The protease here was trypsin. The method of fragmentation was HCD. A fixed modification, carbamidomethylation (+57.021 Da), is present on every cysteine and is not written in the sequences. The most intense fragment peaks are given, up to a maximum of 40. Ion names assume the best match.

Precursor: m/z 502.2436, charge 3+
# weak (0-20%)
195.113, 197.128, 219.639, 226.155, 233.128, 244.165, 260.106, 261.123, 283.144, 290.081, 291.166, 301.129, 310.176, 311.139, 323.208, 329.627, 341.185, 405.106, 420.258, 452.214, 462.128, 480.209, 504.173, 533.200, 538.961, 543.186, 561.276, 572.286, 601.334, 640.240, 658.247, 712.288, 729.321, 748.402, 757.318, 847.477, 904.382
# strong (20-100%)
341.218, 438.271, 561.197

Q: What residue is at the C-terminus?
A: K (lysine).

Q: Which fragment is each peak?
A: int. PP at 195.11; int. PV at 197.13; y(4)++ at 219.64; y(2)-H2O at 226.16; int. YP-CO at 233.13; y(2) at 244.17; b(2) at 260.11; int. YP at 261.12; int. FY-CO at 283.14; int. CE at 290.08; int. FY at 311.14; y(3)-H2O at 323.21; y(3) at 341.22; int. CED at 405.11; y(4)-H2O at 420.26; y(4) at 438.27; int. CEDG at 462.13; b(4) at 504.17; a(5) at 533.20; b(5)-H2O at 543.19; b(5) at 561.20; y(5) at 601.33; b(6)-H2O at 640.24; b(6) at 658.25; a(7) at 729.32; y(6) at 748.40; b(7) at 757.32; y(7) at 847.48; b(8) at 904.38

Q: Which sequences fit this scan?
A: VCEDGPVFYPPPK, 99%

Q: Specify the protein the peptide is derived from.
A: Ribonuclease T2 (RNASET2, O00584), residues 240 to 252.

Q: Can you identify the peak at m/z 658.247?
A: The peak at m/z 658.247 is b(6): the first 6 residues (VCEDGP), charge 1+.